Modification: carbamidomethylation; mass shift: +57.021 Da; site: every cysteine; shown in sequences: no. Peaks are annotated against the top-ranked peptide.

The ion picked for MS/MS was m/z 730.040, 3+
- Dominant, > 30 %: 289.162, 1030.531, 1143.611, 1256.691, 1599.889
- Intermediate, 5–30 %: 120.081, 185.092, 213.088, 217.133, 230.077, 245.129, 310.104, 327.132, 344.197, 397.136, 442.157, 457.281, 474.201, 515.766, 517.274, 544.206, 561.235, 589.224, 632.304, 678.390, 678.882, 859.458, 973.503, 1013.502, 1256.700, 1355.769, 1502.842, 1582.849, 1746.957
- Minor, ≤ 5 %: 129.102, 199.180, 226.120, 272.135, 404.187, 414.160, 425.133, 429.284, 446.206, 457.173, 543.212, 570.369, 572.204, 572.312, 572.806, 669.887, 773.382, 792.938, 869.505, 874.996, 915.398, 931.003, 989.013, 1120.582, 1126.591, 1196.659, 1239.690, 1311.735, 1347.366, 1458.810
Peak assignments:
m/z 289.16: y2
m/z 404.19: y3
m/z 517.27: y4
m/z 632.30: y5
m/z 859.46: y7
m/z 973.50: y8
m/z 1030.53: y9
m/z 515.77: y9²⁺
m/z 1143.61: y10
m/z 572.31: y10²⁺
m/z 1256.70: y11
m/z 1355.77: y12
m/z 678.39: y12²⁺
m/z 1502.84: y13
m/z 1599.89: y14
m/z 1746.96: y15
m/z 931.00: y16²⁺
m/z 213.09: b2
m/z 442.16: b4
m/z 589.22: b5
m/z 272.14: y2-NH3
m/z 1013.50: y9-NH3
m/z 1126.59: y10-NH3
m/z 1582.85: y14-NH3
m/z 310.10: b3-H2O
m/z 425.13: b4-NH3
m/z 572.20: b5-NH3
m/z 915.40: b8-NH3
m/z 185.09: a2
m/z 414.16: a4
m/z 561.24: a5
m/z 217.13: int(FP-CO)
m/z 230.08: int(DN)
m/z 245.13: int(FP)
m/z 327.13: int(PDN)
m/z 344.20: int(PFV)
m/z 457.28: int(PFVI)
m/z 474.20: int(PDNF)
m/z 570.37: int(PFVIL)
m/z 120.08: F immonium
Leading candidate: DPDNFPFVILGNKVDLDNR (99%)
PTMs: none | Share of listed intensity explained: 86%

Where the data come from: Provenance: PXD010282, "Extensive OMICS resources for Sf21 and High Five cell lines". The study covers Spodoptera frugiperda and Trichoplusia ni. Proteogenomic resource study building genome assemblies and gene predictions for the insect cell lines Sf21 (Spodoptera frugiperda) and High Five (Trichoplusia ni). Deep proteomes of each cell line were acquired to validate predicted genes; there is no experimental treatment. Sample conditions: strain: High Five; material: cells; extract: tryptic peptides, high pH reversed-phase prefractionated; method: MaxQuant Andromeda peak list, HCD FTMS. Cleaved with trypsin. These are deconvoluted peaks, so an ion of higher charge, the precursor included, can appear at its 1+ m/z.